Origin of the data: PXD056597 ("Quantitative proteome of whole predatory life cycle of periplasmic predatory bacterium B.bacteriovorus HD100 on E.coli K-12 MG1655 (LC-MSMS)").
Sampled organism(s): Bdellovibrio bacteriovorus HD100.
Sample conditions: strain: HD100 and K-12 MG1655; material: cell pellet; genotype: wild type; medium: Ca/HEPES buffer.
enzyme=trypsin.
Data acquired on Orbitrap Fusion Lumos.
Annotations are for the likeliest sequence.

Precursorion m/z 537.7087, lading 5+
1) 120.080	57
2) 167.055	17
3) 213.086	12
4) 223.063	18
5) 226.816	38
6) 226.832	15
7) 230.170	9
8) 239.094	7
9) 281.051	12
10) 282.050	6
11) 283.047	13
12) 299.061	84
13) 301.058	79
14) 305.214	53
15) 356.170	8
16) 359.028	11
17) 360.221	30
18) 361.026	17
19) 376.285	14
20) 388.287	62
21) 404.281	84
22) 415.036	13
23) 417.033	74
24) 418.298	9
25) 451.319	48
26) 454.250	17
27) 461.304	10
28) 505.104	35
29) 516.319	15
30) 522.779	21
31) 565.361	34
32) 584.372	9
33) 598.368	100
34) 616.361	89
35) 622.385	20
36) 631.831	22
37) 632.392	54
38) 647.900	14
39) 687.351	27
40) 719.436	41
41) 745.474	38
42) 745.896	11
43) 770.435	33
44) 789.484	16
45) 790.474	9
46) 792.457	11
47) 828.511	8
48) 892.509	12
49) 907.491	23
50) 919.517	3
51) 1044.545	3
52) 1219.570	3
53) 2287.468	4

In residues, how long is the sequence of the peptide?
Number of residues: 15.

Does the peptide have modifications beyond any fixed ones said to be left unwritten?
Yes, namely a TMTpro tag on the N-terminus, a TMTpro tag on K5 and a TMTpro tag on K15.

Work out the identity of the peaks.
451.319 y1 +K[TMTpro] | 770.435 y4 +GDF | 907.491 y5 +H | 454.250 y5^2 | 1044.545 y6 +H | 522.779 y6^2 | 631.831 y8^2 +AF | 404.281 b1 +[TMTpro]-V | 616.361 b3 +PD | 598.368 b5^2 +FK[TMTpro] | 647.900 b6^2 +V | 687.351 y9-17^2 | 376.285 a1 | 356.170 internal-AFH | 792.457 internal-PDFK[TMTpro] | 120.080 imm(F) | 305.214 whole tag

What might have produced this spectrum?
[TMTpro]-VPDFK[TMTpro]VQAFHHGDFK[TMTpro] (0.99)

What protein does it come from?
Alkyl hydroperoxide reductase C (ahpC, Q6MK92), residues 9 to 23.

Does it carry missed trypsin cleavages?
1 (after K5).